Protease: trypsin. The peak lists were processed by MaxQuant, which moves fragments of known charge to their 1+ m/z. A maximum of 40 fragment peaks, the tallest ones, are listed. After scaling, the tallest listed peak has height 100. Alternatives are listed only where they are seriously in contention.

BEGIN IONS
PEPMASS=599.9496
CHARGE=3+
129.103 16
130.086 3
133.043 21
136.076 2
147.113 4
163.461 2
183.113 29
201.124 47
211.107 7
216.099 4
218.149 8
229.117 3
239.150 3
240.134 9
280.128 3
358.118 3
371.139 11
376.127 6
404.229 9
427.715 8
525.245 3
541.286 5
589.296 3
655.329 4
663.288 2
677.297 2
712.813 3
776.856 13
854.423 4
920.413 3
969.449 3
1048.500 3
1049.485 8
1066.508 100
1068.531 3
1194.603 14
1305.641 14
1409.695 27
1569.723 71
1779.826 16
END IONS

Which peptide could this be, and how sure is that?
1) EVC(cam)SQKPDAQNHWAK: near certain, 99%

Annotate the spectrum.
y1 (147.113); y2 (218.149); y3 (404.229); y4 (541.286); y5 (655.329); y7 (854.423); y7^2 (427.715); y8 (969.449); y9 (1066.508); y10 (1194.603); y12 (1409.695); y13 (1569.723); b2 (229.117); y1-H2O (129.103); y1-NH3 (130.086); y9-H2O (1048.500); y9-NH3 (1049.485); y9-NH3^2 (525.245); y10-NH3^2 (589.296); y11-NH3 (1305.641); y13-NH3^2 (776.856); b2-H2O (211.107); b3-H2O (371.139); a2 (201.124); int(SQ) (216.099); int(C(cam)SQ-H2O) (358.118); int(C(cam)SQ) (376.127); immonium C(cam) (133.043)

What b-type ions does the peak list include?
b2.

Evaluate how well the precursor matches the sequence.
The theoretical m/z is 599.9494, which gives an error of +0.3 ppm.

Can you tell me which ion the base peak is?
The peak at m/z 1066.508 belongs to y9, i.e. the last 9 residues (PDAQNHWAK), charge 1+.